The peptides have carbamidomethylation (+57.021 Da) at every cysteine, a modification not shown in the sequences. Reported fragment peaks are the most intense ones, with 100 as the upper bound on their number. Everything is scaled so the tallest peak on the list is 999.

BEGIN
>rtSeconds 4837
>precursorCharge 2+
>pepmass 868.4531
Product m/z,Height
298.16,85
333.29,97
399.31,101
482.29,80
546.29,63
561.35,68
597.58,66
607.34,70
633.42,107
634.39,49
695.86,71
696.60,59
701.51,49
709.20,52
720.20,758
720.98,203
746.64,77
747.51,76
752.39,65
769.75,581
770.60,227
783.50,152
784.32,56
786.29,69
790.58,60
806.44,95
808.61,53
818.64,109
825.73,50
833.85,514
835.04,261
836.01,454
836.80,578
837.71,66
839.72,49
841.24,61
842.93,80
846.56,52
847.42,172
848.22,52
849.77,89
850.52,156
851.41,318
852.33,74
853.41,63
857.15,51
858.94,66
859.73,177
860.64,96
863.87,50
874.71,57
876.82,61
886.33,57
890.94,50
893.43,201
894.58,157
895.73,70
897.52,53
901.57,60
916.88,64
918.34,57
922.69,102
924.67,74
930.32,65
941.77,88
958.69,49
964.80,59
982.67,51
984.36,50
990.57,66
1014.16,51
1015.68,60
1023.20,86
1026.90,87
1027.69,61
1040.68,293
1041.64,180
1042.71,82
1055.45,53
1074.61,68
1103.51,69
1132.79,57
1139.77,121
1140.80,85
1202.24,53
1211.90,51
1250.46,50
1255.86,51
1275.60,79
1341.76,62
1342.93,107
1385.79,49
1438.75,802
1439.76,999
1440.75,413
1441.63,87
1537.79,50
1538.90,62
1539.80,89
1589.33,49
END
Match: TPVPSDVFFINSVWK
ID confidence: 99%
Other candidates: none
Modified residues: none | Elemental formula: C84H122N18O22 | Theoretical neutral mass: 1734.8981 Da | Mass error: -3.7 ppm | Backbone bonds with an ion: 10 of 14 | Source protein: CUB and sushi domain-containing protein 1 (Csmd1, Q923L3)
Peak assignments: 298.16 = b3 | 333.29 = y2 | 482.29 = b5 | 633.42 = y5 | 634.39 = y5 isotope | 696.60 = b7 | 720.20 = y12++ | 746.64 = y6 | 769.75 = y13++ | 859.73 = precursor-H2O++ | 893.43 = y7 | 990.57 = b9 | 1040.68 = y8 | 1041.64 = y8 isotope | 1103.51 = b10 | 1139.77 = y9 | 1140.80 = y9 isotope | 1341.76 = y11 | 1385.79 = b13-H2O | 1438.75 = y12 | 1537.79 = y13

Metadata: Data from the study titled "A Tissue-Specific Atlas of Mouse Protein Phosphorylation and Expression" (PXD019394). This sample is of Mus musculus origin. Sample conditions: run type: fraction series; material: brain; extract: whole proteome, in-gel tryptic digest; fraction: 1. Digestion: trypsin. MS/MS on LTQ Orbitrap, fragmentation by CID. Low-resolution MS/MS; allow 0.5 m/z on fragment masses.